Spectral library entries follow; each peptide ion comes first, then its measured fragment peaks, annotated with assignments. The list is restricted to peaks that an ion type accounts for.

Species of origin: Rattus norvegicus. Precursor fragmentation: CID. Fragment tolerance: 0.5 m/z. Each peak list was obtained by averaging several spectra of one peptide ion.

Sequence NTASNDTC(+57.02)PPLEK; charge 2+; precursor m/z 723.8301
276.10,840 y2
486.30,684 y4
583.40,8715 y5
584.40,2461 y5+i
603.20,846 b6
616.50,1767 y11^2
666.80,608 y12^2
704.40,1290 b7
715.20,9999 precursor-18^2
743.40,963 y6
844.50,1118 y7
845.60,723 y7+i
847.40,2477 b8-17
848.30,955 b8-17+i
864.30,2236 b8
865.30,1444 b8+i
959.50,877 y8
1073.50,831 y9
1074.50,510 y9+i
1160.60,1863 y10
1161.50,1207 y10+i
1171.50,1125 b11
1172.40,539 b11+i
1231.50,644 y11
1300.50,587 b12
ID confidence: high, 99%